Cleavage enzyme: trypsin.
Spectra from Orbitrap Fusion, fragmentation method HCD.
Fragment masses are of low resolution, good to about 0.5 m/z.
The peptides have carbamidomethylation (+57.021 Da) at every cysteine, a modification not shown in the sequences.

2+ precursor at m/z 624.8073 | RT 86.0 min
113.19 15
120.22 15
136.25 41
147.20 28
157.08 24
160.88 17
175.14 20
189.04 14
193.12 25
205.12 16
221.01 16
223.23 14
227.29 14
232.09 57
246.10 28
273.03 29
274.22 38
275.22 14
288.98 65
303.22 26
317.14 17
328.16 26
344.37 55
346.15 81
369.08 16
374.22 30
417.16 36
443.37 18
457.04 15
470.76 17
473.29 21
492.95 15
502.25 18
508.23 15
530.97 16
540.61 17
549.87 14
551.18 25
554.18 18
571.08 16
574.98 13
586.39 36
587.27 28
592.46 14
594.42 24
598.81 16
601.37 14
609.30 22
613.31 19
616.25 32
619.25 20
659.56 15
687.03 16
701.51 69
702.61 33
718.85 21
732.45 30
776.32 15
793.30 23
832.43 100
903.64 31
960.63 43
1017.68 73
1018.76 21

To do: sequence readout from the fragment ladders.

The neutral mass is 1247.600 Da for the 2+ precursor at m/z 624.8073.

y series, read from the C-terminus, beginning at water plus a proton (19.018):
y1 147.20: +128.18 = K/Q
y2 246.10: +98.90 = V
y3 303.22: +57.12 = G
y4 374.22: +71.00 = A
y5 473.29: +99.07 = V
y6 586.39: +113.10 = L/I
y7 701.51: +115.12 = D
y8 832.43: +130.92 = M
y9 903.64: +71.21 = A
y10 960.63: +56.99 = G
y11 1017.68: +57.05 = G
Taking the last y ion from MH+ leaves 230.93 = a gap consistent with A + C(+57.02)

b ladder from the N-terminus, baseline proton = 1.007:
b2 232.09: +231.08 = a gap consistent with A + C(+57.02)
b3 288.98: +56.89 = G
b4 346.15: +57.17 = G
b5 417.16: +71.01 = A
b(n) 776.32: +359.16 = residues left unassigned

What the steps support is (231.08 Da)GGAMDLVAGV(K/Q); they leave the rest open. Each L may be isoleucine.

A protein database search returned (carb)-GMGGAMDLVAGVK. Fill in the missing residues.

231.08: (carb)-GM, 231.068 by calculation
The whole peptide comes to 1247.600 Da, against 1247.600 measured.

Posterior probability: 90%
Fragment ions: 147.20 -> y1+ | 232.09 -> b2+ | 246.10 -> y2+ | 288.98 -> b3+ | 303.22 -> y3+ | 328.16 -> b4-H2O+ | 346.15 -> b4+ | 374.22 -> y4+ | 417.16 -> b5+ | 473.29 -> y5+ | 574.98 -> y12++ | 586.39 -> y6+ | 616.25 -> precursor-H2O++ | 701.51 -> y7+ | 702.61 -> y7+ isotope | 776.32 -> b8+ | 832.43 -> y8+ | 903.64 -> y9+ | 960.63 -> y10+ | 1017.68 -> y11+ | 1018.76 -> y11+ isotope